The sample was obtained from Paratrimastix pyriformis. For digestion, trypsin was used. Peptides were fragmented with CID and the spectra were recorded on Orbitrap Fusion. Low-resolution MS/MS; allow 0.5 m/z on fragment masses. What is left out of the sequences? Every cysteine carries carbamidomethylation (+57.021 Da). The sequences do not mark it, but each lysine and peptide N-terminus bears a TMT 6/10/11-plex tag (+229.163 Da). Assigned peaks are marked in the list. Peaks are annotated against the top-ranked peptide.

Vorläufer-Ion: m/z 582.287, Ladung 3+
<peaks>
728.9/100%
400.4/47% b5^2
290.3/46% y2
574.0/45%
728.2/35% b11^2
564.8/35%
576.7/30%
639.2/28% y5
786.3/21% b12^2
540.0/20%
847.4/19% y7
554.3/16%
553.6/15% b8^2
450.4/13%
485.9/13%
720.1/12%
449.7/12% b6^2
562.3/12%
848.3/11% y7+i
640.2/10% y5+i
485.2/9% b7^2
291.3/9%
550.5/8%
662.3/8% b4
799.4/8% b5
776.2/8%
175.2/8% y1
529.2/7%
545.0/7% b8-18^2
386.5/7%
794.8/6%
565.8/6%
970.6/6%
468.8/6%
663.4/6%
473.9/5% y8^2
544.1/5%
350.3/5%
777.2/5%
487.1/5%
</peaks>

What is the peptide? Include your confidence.
1. NFGNHVAHPHDDR [99%]